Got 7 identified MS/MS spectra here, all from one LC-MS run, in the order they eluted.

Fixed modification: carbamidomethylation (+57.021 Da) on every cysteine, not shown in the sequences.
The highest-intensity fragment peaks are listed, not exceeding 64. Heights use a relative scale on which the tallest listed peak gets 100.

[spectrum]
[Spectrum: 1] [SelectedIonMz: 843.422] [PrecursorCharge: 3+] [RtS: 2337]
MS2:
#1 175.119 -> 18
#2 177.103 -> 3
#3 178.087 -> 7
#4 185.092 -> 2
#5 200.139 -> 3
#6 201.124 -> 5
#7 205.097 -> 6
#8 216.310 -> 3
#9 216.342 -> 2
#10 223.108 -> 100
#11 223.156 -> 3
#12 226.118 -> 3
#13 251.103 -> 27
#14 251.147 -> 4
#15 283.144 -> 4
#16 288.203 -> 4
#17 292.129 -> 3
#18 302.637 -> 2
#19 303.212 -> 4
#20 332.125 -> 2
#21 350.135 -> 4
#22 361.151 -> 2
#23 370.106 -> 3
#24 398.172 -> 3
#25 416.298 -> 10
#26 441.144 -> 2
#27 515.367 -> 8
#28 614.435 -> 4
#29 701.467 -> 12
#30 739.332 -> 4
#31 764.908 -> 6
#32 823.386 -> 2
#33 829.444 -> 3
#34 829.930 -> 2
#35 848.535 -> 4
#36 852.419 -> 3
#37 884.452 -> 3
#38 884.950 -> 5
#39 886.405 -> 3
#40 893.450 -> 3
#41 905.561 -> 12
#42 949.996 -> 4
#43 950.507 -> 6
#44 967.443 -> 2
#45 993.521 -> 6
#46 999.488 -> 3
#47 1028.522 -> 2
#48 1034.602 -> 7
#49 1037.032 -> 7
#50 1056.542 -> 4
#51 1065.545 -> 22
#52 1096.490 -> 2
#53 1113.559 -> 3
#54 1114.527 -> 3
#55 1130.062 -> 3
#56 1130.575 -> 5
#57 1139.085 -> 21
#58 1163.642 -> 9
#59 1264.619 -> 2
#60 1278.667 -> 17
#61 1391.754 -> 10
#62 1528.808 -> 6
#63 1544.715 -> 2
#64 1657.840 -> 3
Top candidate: SYFGSSLQEHLDEEGFSVVLKR with an M+1 precursor
Confidence in the match: 99%
Also possible: none found
Matched intensity: 80%; Bonds covered: 20 of 21; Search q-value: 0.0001
Annotation:
175.12 → y1
177.10 → int. FG-CO
200.14 → y3-NH3 2+
201.12 → int. SL
205.10 → int. FG
223.11 → a2
251.10 → b2
292.13 → int. FGS
303.21 → y2
398.17 → b3
416.30 → y3
515.37 → y4
614.44 → y5
701.47 → y6
764.91 → y13 2+
848.54 → y7
884.45 → y15-H2O 2+
884.95 → y15-NH3 2+
893.45 → y15 2+
905.56 → y8
950.00 → y16 2+
993.52 → y17 2+
1028.52 → y18-NH3 2+
1034.60 → y9
1037.03 → y18 2+
1056.54 → y19-H2O 2+
1065.55 → y19 2+
1130.06 → y20-H2O 2+
1130.58 → y20-NH3 2+
1139.09 → y20 2+
1163.64 → y10
1278.67 → y11
1391.75 → y12
1528.81 → y13
1657.84 → y14

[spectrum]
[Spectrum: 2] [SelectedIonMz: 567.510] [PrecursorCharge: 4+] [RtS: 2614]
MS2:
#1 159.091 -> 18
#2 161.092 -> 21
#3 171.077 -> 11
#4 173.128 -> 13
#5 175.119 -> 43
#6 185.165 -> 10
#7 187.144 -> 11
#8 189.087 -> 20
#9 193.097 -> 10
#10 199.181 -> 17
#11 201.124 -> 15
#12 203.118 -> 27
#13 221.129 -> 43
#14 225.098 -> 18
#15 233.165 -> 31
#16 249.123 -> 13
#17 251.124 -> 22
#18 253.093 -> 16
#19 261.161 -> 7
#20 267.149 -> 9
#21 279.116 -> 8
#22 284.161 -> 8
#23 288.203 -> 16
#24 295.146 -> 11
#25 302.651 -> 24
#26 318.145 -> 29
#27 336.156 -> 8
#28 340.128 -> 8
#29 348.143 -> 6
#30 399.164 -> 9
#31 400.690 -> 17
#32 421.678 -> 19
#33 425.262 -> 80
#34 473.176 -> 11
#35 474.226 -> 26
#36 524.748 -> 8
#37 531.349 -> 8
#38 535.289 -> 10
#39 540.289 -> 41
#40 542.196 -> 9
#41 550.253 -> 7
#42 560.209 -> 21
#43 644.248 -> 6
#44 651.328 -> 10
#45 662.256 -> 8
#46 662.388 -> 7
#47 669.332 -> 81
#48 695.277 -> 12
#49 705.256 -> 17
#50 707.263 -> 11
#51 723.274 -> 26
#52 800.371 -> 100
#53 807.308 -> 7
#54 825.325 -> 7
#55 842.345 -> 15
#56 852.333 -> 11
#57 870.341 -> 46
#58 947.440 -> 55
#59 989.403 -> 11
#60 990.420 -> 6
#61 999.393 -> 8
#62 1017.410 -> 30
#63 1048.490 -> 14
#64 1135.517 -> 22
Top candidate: GYDHSYFFISTFMEDHLR with an M+2 precursor
Confidence in the match: 99%
Also possible: none found
Matched intensity: 80%; Bonds covered: 14 of 17; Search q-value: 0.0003
Annotation:
161.09 → int. ST-CO
171.08 → int. ST-H2O
173.13 → int. IS-CO
175.12 → y1
189.09 → int. ST
193.10 → a2
201.12 → int. IS
221.13 → int. TF-CO
225.10 → int. HS
233.17 → int. FI-CO
249.12 → int. TF
253.09 → int. DH
261.16 → int. FI
267.15 → int. FF-CO
279.12 → int. FM
288.20 → y2
295.15 → int. FF
318.15 → int. STF-H2O
336.16 → int. STF
340.13 → int. DHS
400.69 → y6 2+
425.26 → y3
473.18 → b4
474.23 → y7 2+
524.75 → y8 2+
540.29 → y4
542.20 → b5-H2O
560.21 → b5
651.33 → y5-H2O
669.33 → y5
695.28 → a6
705.26 → b6-H2O
723.27 → b6
800.37 → y6
842.35 → a7
852.33 → b7-H2O
870.34 → b7
947.44 → y7
989.40 → b16 2+
999.39 → b8-H2O
1017.41 → b8
1048.49 → y8
1135.52 → y9

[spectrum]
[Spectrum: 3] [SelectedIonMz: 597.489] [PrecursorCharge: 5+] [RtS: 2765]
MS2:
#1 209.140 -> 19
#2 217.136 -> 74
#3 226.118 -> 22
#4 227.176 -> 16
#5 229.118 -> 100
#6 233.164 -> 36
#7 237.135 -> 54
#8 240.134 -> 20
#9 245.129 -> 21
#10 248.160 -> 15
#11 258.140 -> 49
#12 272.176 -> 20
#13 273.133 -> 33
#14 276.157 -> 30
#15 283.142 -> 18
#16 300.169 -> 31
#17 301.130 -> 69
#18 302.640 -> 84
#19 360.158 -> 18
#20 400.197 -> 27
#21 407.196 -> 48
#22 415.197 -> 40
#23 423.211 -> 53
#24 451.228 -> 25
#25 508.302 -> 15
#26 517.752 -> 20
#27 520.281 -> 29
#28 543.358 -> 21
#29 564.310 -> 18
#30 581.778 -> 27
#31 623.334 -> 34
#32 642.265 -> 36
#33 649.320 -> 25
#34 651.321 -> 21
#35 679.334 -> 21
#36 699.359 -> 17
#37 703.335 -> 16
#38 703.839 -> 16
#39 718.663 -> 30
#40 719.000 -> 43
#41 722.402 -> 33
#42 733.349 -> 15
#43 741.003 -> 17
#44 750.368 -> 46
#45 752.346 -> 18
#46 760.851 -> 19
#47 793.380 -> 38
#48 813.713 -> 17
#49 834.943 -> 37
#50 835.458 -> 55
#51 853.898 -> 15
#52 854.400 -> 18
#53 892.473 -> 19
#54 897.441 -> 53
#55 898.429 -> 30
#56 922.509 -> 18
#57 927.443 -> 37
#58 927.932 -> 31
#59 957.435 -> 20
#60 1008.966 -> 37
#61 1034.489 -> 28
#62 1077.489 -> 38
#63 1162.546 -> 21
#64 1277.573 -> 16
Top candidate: AMLDIWVHYFSVDKDGAHFTELMEK with an M+1 precursor
Confidence in the match: 99%
Also possible: none found
Matched intensity: 43%; Bonds covered: 16 of 24; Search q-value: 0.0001
Annotation:
258.14 → y2-H2O
276.16 → y2
360.16 → int. MLD
400.20 → int. VHY
407.20 → y3
415.20 → int. DIW
423.21 → int. WVH
517.75 → y8 2+
520.28 → y4
581.78 → y10 2+
649.32 → y5
703.34 → y12 2+
703.84 → y12 2+ 13C
718.66 → y18 3+
719.00 → y18 3+ 13C
733.35 → y6-NH3
750.37 → y6
752.35 → y13-NH3 2+
760.85 → y13 2+
813.71 → y20 3+
853.90 → y15 2+
854.40 → y15 2+ 13C
897.44 → y7
927.44 → y16 2+
1008.97 → y17 2+
1034.49 → y8
1077.49 → y18 2+
1162.55 → y10
1277.57 → y11

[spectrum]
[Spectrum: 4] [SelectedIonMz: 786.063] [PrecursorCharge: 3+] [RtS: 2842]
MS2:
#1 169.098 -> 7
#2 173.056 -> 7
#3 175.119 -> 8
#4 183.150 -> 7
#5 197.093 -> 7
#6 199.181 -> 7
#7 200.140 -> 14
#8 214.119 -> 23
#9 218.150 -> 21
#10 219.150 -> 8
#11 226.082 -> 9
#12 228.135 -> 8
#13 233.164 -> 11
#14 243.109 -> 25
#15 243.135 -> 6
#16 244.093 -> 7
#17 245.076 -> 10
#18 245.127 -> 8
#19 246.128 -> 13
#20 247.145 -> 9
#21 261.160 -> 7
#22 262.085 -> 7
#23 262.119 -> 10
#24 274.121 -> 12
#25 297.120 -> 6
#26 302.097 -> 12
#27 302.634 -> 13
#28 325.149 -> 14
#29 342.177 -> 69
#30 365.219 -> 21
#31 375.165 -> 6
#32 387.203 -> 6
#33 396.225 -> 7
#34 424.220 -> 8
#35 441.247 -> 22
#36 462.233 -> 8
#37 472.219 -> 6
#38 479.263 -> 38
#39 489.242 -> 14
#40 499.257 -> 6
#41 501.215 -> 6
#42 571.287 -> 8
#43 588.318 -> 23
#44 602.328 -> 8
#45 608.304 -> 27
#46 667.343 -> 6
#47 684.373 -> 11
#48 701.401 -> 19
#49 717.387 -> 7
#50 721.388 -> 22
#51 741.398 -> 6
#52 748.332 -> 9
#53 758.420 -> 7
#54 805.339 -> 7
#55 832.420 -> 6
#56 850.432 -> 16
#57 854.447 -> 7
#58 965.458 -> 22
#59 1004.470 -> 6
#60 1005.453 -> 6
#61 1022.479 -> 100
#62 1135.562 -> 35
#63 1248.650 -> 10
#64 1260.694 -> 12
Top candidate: VNQVFIGSTCLLGDELENFAK with an M+2 precursor
Confidence in the match: 99%
Also possible: none found
Matched intensity: 82%; Bonds covered: 16 of 20; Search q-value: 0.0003
Annotation:
173.06 → int. GD
197.09 → b2-NH3
200.14 → y2-H2O
214.12 → b2
218.15 → y2
219.15 → int. VF-CO
226.08 → int. EN-H2O
228.14 → int. QV
233.16 → int. FI-CO
243.11 → int. NQ
243.14 → int. EL
244.09 → int. EN
245.08 → int. DE
246.13 → int. CL-CO
247.15 → int. VF
261.16 → int. FI
262.09 → int. TC
262.12 → int. NF
274.12 → int. CL
302.10 → int. GDE
325.15 → b3-NH3
342.18 → b3
365.22 → y3
424.22 → b4-NH3
441.25 → b4
462.23 → y4-NH3
479.26 → y4
571.29 → b5-NH3
588.32 → b5
608.30 → y5
684.37 → b6-NH3
701.40 → b6
721.39 → y6
741.40 → b7-NH3
758.42 → b7
832.42 → y7-H2O
850.43 → y7
965.46 → y8
1004.47 → y9-H2O
1005.45 → y9-NH3
1022.48 → y9
1135.56 → y10
1248.65 → y11

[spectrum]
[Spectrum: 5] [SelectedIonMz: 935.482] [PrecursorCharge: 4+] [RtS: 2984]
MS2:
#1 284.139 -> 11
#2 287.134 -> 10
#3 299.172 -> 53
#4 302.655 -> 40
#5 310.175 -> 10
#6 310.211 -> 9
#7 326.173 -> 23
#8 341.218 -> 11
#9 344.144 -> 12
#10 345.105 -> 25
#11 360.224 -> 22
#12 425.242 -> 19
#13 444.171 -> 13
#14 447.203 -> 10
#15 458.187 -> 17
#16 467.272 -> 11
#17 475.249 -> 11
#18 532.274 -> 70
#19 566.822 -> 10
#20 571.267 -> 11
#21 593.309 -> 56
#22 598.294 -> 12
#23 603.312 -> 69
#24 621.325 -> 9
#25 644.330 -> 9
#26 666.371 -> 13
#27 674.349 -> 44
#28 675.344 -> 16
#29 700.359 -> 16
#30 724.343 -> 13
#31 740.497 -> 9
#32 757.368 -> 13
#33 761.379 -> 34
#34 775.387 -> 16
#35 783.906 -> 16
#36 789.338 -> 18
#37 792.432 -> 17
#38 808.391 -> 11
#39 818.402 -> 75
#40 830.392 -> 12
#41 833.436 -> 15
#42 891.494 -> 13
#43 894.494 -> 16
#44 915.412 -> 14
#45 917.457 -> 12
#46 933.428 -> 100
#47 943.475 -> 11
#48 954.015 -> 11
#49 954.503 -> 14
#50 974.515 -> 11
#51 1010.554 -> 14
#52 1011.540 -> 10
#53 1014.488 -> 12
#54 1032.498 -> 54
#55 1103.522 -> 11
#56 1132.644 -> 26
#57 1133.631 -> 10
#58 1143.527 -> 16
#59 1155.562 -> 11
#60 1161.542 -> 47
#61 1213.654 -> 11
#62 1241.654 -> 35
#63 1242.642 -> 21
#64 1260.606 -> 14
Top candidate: GQILTMMPNRVPVEVLQILNDDVEVDGSAAGDNVK with an M+2 precursor
Confidence in the match: 95%
Also possible: none found
Matched intensity: 66%; Bonds covered: 18 of 34; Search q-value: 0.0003
Annotation:
287.13 → int. GSAA
299.17 → b3
326.17 → int. PVE
341.22 → int. VLQ
344.14 → int. DVE
345.11 → int. NDD
360.22 → y3
425.24 → int. VPVE
444.17 → int. NDDV
458.19 → int. LNDD
467.27 → int. PNRV
475.25 → y4
532.27 → y5
603.31 → y6
621.33 → b11 2+
674.35 → y7
757.37 → b7-H2O
761.38 → y8
775.39 → b7
783.91 → b14 2+
818.40 → y9
833.44 → b15 2+
915.41 → y10-H2O
933.43 → y10
954.02 → b17 2+
1010.55 → b18 2+
1014.49 → y11-H2O
1032.50 → y11
1143.53 → y12-H2O
1161.54 → y12
1213.65 → a11
1241.65 → b11
1260.61 → y13

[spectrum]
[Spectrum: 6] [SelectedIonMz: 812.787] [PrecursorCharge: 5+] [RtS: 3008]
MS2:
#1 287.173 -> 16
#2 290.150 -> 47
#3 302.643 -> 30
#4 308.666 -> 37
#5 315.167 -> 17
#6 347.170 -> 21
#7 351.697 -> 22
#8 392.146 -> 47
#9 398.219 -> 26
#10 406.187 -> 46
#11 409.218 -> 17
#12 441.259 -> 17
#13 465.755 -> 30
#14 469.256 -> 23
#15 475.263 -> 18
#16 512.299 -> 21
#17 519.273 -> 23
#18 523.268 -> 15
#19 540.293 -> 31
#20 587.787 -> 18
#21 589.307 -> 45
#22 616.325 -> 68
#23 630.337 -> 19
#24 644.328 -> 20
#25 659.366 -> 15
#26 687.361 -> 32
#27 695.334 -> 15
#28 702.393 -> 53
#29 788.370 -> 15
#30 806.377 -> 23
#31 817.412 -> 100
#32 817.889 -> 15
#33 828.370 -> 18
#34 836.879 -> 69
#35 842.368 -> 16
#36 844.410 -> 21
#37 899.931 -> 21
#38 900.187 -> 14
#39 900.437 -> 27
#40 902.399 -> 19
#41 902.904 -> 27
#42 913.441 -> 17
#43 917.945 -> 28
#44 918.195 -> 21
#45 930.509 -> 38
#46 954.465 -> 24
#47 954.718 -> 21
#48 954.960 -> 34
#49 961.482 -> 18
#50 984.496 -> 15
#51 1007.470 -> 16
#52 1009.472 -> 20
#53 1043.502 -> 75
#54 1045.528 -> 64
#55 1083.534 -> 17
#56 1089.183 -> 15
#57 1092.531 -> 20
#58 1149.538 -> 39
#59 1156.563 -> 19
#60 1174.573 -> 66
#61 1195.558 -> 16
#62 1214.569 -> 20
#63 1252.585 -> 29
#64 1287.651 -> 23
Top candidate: DEFAAFLHPEEFEHMRDIVIDETLEDLDLNKDGR with an M+1 precursor
Confidence in the match: 90%
Also possible: none found
Matched intensity: 45%; Bonds covered: 12 of 33; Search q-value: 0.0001
Annotation:
290.15 → int. FAA
347.17 → y3
351.70 → y6 2+
392.15 → b3
398.22 → int. FLH
409.22 → y7 2+
465.76 → y8 2+
469.26 → int. AFLH
475.26 → y4
523.27 → y9 2+
587.79 → y10 2+
589.31 → y5
644.33 → y11 2+
702.39 → y6
817.41 → y7
930.51 → y8
1043.50 → y26 3+
1045.53 → y9
1089.18 → y27 3+
1156.56 → y10-H2O
1174.57 → y10
1195.56 → b30 3+
1287.65 → y11

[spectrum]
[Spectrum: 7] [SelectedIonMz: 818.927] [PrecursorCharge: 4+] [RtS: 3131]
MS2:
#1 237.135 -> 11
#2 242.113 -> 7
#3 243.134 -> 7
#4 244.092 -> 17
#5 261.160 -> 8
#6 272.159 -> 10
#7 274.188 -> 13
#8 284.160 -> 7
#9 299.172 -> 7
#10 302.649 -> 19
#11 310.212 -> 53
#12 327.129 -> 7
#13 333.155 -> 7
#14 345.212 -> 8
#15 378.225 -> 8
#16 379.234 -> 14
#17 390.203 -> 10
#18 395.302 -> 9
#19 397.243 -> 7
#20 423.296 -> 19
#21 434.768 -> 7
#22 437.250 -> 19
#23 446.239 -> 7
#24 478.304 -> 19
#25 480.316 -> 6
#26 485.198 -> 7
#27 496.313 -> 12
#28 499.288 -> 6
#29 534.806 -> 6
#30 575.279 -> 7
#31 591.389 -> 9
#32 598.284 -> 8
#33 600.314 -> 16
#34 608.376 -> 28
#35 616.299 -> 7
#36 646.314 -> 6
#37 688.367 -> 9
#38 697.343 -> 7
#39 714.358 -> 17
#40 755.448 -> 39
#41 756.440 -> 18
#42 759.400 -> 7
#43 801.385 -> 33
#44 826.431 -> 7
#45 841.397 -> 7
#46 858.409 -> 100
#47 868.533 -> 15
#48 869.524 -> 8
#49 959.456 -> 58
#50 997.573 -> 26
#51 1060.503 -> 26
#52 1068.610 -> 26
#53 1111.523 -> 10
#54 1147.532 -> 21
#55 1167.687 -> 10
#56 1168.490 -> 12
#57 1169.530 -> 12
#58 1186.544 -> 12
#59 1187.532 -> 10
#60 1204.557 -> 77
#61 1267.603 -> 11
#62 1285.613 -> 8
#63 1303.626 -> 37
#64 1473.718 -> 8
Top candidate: SVPLVIGQFLEAVDQTTGIVGSTTGSNYYVR with an M+1 precursor
Confidence in the match: 95%
Also possible: none found
Matched intensity: 67%; Bonds covered: 15 of 30; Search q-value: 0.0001
Annotation:
243.13 → int. LE
244.09 → int. DQ
261.16 → int. FL
272.16 → int. TGI
274.19 → y2
284.16 → b3
299.17 → int. IGQ
310.21 → int. VPL
333.16 → int. GQF
379.23 → b4-H2O
390.20 → int. FLE
397.24 → b4
423.30 → int. PLVI
437.25 → y3
446.24 → int. IGQF
478.30 → b5-H2O
480.32 → int. PLVIG
496.31 → b5
591.39 → b6-H2O
600.31 → y4
608.38 → int. PLVIGQ
714.36 → y5
801.39 → y6
858.41 → y7
959.46 → y8
1060.50 → y9
1147.53 → y10
1186.54 → y11-H2O
1187.53 → y11-NH3
1204.56 → y11
1285.61 → y12-H2O
1303.63 → y12
1473.72 → y14

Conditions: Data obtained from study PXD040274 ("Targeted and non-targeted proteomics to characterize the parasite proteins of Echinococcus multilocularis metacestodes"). Sample: Echinococcus multilocularis. Vesicle tissue lysed in 8 M urea, reduced, alkylated, short SDS-PAGE, lane cut into five slices, in-gel trypsin digestion; nanoLC C18 40-min gradient on Q Exactive, data-dependent top-10 label-free acquisition. Recorded for this sample: material: metacestode vesicle tissue; method: nanoLC C18, Q Exactive, data-dependent label-free. Proteolysis: trypsin. Fragmentation technique: HCD.